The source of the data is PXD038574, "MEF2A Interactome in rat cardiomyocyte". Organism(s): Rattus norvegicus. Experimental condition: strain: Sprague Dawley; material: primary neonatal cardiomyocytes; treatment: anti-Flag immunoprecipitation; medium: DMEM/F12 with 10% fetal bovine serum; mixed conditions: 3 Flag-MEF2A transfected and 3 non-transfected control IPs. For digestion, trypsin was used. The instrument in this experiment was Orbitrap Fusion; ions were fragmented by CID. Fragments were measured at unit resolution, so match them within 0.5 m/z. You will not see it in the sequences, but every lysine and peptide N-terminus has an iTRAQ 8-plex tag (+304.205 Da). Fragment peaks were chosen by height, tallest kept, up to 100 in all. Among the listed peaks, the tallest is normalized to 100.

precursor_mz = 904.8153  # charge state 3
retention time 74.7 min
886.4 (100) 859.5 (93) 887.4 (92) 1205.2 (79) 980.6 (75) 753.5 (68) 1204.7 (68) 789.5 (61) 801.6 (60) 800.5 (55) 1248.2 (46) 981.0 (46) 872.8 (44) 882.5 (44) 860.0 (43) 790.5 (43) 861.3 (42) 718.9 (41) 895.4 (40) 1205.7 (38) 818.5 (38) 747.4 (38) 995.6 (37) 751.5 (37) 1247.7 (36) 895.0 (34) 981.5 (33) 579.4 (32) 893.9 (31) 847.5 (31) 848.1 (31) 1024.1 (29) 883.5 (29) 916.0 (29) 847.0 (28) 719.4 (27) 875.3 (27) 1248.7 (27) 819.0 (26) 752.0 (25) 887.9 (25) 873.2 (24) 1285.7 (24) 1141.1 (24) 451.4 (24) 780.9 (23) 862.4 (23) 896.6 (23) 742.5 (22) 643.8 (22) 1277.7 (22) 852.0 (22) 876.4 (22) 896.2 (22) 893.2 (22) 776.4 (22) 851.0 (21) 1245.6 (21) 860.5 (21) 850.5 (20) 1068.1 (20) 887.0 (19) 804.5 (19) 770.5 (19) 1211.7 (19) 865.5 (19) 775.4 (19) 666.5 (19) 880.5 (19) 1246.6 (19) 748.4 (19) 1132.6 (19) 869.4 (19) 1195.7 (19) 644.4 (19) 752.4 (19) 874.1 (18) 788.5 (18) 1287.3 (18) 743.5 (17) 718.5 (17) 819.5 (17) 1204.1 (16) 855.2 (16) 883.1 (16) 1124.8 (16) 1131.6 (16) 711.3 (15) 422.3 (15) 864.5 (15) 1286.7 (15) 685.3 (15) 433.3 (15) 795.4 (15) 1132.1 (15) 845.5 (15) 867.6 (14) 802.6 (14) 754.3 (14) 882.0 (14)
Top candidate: QKYEESQSELESSQK - high, 99%
Monoisotopic mass: 2711.4382 Da
Precursor error: -5.2 ppm
Order taken from the database: Q1-Q7
Peak labels:
451.4  y1+
579.4  y2+
666.5  y3+
751.5  b7++
753.5  y4+
754.3  y4+ M+1
859.5  b9++
864.5  y5-H2O+
865.5  b2+ or y5-NH3+
882.5  y5+
980.6  b11++
995.6  y6+
1024.1  b12++
1124.8  y7+
1131.6  b14++ or y14-H2O++
1211.7  y8+